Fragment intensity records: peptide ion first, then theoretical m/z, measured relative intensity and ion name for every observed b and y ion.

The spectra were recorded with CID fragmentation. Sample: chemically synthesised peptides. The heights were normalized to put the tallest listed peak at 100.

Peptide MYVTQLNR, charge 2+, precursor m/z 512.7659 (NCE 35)
175.1190	2	y1
265.6559	1	y4^2
289.1619	14	y2
295.1111	55	b2
316.1797	1	y5^2
365.7140	5	y6^2
394.1795	33	b3
402.2459	20	y3
447.2456	6	y7^2
495.2272	17	b4
530.3045	16	y4
623.2858	9	b5
631.3522	78	y5
730.4206	100	y6
736.3698	9	b6
850.4128	4	b7
893.4839	12	y7

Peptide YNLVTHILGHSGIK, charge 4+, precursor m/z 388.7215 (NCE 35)
147.1128	3	y1
159.1128	1	y3^2
181.1079	1	y5^3
200.1151	3	y6^3
260.1969	1	y2
271.1583	1	y5^2
275.5045	1	y8^3
278.1135	21	b2
299.6690	2	y6^2
317.2183	1	y3
321.1908	5	y9^3
354.8733	33	y10^3
356.2110	6	y7^2
364.6899	2	b6^2
391.1976	1	b3
404.2504	4	y4
412.5559	6	b11^3
412.7531	6	y8^2
421.2320	1	b7^2
425.5908	100	y12^3
431.5630	1	b12^3
463.6051	23	y13^3
469.2578	2	b13^3
477.7740	1	b8^2
481.2825	8	y9^2
490.2660	1	b4
531.8063	15	y10^2
541.3093	1	y5
574.8142	1	b10^2
581.3406	12	y11^2
591.3137	1	b5
598.3307	3	y6
618.3302	1	b11^2
637.8826	1	y12^2
646.8409	1	b12^2
711.4148	2	y7
728.3726	1	b6
824.4988	1	y8
841.4567	1	b7

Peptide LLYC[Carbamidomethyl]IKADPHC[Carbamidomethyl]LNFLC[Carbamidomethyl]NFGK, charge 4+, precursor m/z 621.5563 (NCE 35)
204.1343	1	y2
227.1754	6	b2
233.1264	1	y4^2
313.1418	1	y5^2
351.2027	1	y3
369.6838	1	y6^2
390.2387	1	b3
396.2278	1	b6^2
431.7464	1	b7^2
443.2180	1	y7^2
457.8898	1	b11^3
465.2456	2	y4
470.5533	1	y11^3
489.2599	24	b8^2
495.5845	1	b12^3
500.2395	1	y8^2
502.9042	1	y12^3
533.5988	4	b13^3
541.2465	1	y13^3
550.2694	1	b4
556.7815	1	y9^2
564.9255	4	y14^3
582.6216	5	b14^3
607.6239	2	y15^3
625.2762	1	y5
645.3185	1	y16^3
663.3535	1	b5
673.6598	1	b16^3
686.3311	1	b11^2
698.6621	1	y17^3
705.3263	1	y11^2
711.6741	1	b17^3
738.3604	4	y6
742.8730	1	b12^2
753.8527	100	y12^2
760.6970	2	b18^3
779.7041	1	b19^3
799.8945	10	b13^2
811.3661	1	y13^2
846.8847	3	y14^2
862.4855	1	b7
873.4287	21	b14^2
885.4287	1	y7
929.9708	1	b15^2
967.4742	1	y16^2
977.5125	3	b8
999.4717	1	y8
1009.9861	1	b16^2
1047.4895	1	y17^2
1067.0076	1	b17^2
1112.5558	1	y9
1129.0212	1	y18^2
1185.5632	1	y19^2
1272.5864	1	y10

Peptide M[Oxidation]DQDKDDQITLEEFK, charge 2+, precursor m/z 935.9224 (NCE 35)
263.0696	1	b2
294.1812	22	y2
391.1282	13	b3
423.2238	22	y3
440.2448	1	y7^2
496.6849	2	b8^2
504.2740	3	y8^2
506.1552	29	b4
552.2664	43	y4
553.2269	8	b9^2
603.7508	7	b10^2
619.3010	3	y10^2
634.2501	12	b5
660.2928	5	b11^2
665.3505	35	y5
683.3484	9	y11^2
724.8141	8	b12^2
740.8619	8	y12^2
749.2770	34	b6
766.3981	100	y6
789.3354	26	b13^2
804.8912	65	y13^2
862.4047	17	y14^2
862.8696	17	b14^2
864.3040	54	b7
879.4822	46	y7
992.3625	11	b8
1007.5408	65	y8
1105.4467	52	b9
1122.5677	44	y9
1206.4943	21	b10
1237.5947	75	y10
1319.5784	24	b11
1365.6897	50	y11
1448.6210	19	b12
1480.7166	16	y12
1577.6636	36	b13
1608.7751	2	y13
1724.7319	6	b14

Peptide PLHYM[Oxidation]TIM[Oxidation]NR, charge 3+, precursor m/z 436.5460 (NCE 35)
145.0846	1	y2^2
175.1190	17	y1
211.1441	4	b2
218.6023	3	y3^2
256.1368	10	b4^2
275.1443	18	y4^2
289.1619	33	y2
325.6682	19	y5^2
329.6545	98	b5^2
348.2030	66	b3
380.1783	66	b6^2
399.1859	16	y6^2
436.1973	7	y3
480.7175	81	y7^2
510.2381	8	b8^2
511.2664	27	b4
549.2469	90	y8^2
549.2814	90	y4
567.2595	2	b9^2
605.7890	62	y9^2
650.3290	100	y5
658.3018	25	b5
759.3494	50	b6
797.3644	5	y6
872.4335	5	b7
960.4277	3	y7

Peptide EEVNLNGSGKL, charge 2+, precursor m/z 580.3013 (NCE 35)
231.1396	8	y5^2
259.0925	20	b2
260.1969	26	y2
288.1610	1	y6^2
317.2183	32	y3
358.1609	11	b3
401.7245	5	y8^2
404.2504	27	y4
451.2587	42	y9^2
461.2718	100	y5
472.2038	15	b4
514.7540	36	b10^2
575.3148	4	y6
585.2878	6	b5
688.3988	59	y7
699.3308	12	b6
756.3522	2	b7
802.4418	89	y8
843.3843	5	b8
900.4058	8	b9
901.5101	41	y9
1028.5007	5	b10
1030.5527	1	y10

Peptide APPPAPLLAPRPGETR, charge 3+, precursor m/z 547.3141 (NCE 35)
169.0972	25	b2
175.1190	2	y1
203.1082	1	y3^2
266.1499	18	b3
276.1666	20	y2
280.1454	1	y5^2
358.1959	2	y6^2
363.2027	3	b4
405.2092	1	y3
406.7223	2	y7^2
434.2398	7	b5
442.2408	3	y8^2
462.2307	7	y4
531.2925	15	b6
559.2834	1	y5
589.8558	3	b12^2
618.3666	6	b13^2
639.3699	7	y12^2
682.8879	43	b14^2
687.8962	100	y13^2
733.4117	3	b15^2
757.4607	2	b8
784.9490	3	y15^2
812.4373	1	y7
828.4978	1	b9
883.4744	1	y8
925.5505	1	b10
996.5585	1	y9
1081.6517	1	b11
1364.7686	1	b14

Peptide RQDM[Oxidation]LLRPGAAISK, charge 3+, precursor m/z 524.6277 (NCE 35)
147.1128	1	y1
174.1181	1	y3^2
209.6366	1	y4^2
234.1448	14	y2
245.1552	2	y5^2
273.6659	1	y6^2
274.1183	1	b4^2
285.1670	2	b2
322.1923	3	y7^2
330.6603	1	b5^2
347.2289	3	y3
387.2024	1	b6^2
400.1939	28	b3
400.2429	28	y8^2
418.2660	3	y4
456.7849	5	y9^2
465.2529	13	b7^2
489.3031	6	y5
513.3269	13	y10^2
513.7793	13	b8^2
542.2900	2	b9^2
546.3246	3	y6
547.2293	4	b4
613.3271	34	b11^2
643.3774	14	y7
644.3581	7	y12^2
660.3134	6	b5
669.8692	100	b12^2
708.3874	5	y13^2
713.3852	72	b13^2
773.3975	2	b6
799.4785	1	y8
912.5625	2	y9
929.4985	1	b7
1025.6466	1	y10
1026.5513	1	b8
1083.5728	1	b9
1154.6099	1	b10
1172.6820	1	y11
1225.6470	1	b11
1287.7090	1	y12

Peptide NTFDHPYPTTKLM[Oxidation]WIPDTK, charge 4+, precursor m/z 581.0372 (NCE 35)
182.0974	1	y3^2
216.0979	7	b2
248.1605	35	y2
287.1658	1	y5^2
308.1297	1	b5^2
363.1663	2	b3
363.1874	2	y3
380.2054	1	y6^2
383.2108	1	y9^3
438.1878	2	b7^2
450.5760	1	y11^3
453.7231	1	y7^2
460.2402	4	y4
472.5700	1	b12^3
478.1932	1	b4
482.9269	10	y12^3
510.2652	1	y8^2
521.5818	1	b13^3
537.2380	2	b9^2
537.2813	2	y13^3
574.3126	1	y9^2
615.3185	33	y15^3
621.3029	3	b15^3
624.8365	1	y10^2
651.8093	1	b11^2
653.6538	18	b16^3
653.6609	18	y16^3
675.3603	2	y11^2
691.9962	5	b17^3
702.6837	100	y17^3
708.3513	1	b12^2
712.3049	2	b6
723.8867	54	y12^2
736.3662	19	y18^3
759.4036	1	y6
805.4183	1	y13^2
853.9448	3	y14^2
874.9087	1	b14^2
875.3682	3	b7
906.4390	1	y7
922.4742	28	y15^2
931.4507	8	b15^2
979.9771	1	b16^2
979.9877	1	y16^2
1053.5219	1	y17^2
1104.0457	1	y18^2
1174.5164	1	b10
1248.6656	1	y10
1302.6113	1	b11

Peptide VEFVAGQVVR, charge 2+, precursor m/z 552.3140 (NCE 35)
175.1190	7	y1
229.1183	30	b2
274.1874	13	y2
315.1901	1	y6^2
364.7243	1	y7^2
373.2558	10	y3
376.1867	35	b3
438.2585	33	y8^2
475.2551	33	b4
501.3144	12	y4
502.7798	5	y9^2
546.2922	1	b5
558.3358	65	y5
603.3137	5	b6
629.3729	100	y6
728.4413	37	y7
731.3723	7	b7
830.4407	14	b8
875.5098	81	y8
929.5091	18	b9
1004.5524	1	y9

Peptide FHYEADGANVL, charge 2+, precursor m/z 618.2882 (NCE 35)
231.1703	2	y2
285.1346	1	b2
345.2133	1	y3
410.6667	1	b7^2
446.1852	2	b8^2
448.1979	1	b3
473.2718	1	y5
503.2067	17	b9^2
544.7540	3	y10^2
552.7409	100	b10^2
577.2405	2	b4
588.2988	3	y6
648.2776	4	b5
659.3359	1	y7
763.3046	4	b6
788.3785	1	y8
820.3260	1	b7
891.3632	6	b8
951.4418	1	y9
1005.4061	16	b9
1088.5007	1	y10
1104.4745	3	b10